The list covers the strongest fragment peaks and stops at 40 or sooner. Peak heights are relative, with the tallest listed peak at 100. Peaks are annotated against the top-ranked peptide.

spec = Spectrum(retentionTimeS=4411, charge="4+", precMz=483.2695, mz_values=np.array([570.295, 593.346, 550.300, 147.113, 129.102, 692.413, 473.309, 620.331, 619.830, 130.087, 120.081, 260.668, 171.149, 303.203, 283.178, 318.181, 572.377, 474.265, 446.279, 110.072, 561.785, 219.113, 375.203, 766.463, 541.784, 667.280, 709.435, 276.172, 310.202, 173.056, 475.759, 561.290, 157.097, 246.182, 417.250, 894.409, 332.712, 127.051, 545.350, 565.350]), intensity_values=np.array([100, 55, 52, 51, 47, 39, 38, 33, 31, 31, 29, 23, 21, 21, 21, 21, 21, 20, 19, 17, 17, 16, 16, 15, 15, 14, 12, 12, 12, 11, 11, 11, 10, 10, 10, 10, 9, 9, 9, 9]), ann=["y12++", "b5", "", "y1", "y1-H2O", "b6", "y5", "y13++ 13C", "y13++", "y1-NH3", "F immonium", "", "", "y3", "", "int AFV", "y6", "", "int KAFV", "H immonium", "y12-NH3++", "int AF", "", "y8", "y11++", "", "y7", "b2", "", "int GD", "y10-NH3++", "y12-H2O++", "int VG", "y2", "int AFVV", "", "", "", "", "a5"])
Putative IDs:
1) FKAFVVVGDSNGHVGLGVK, probability 99%
Theoretical neutral mass: 1929.0472 Da | Matched intensity: 77% | Bonds covered: 12 of 18 | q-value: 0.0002 | Precursor neutral mass: 1929.049 Da

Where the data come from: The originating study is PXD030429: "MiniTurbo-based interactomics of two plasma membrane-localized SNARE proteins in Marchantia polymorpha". organism=Marchantia polymorpha. Enzyme used for proteolysis: trypsin. Tandem mass spectra were obtained on Q Exactive by means of HCD fragmentation.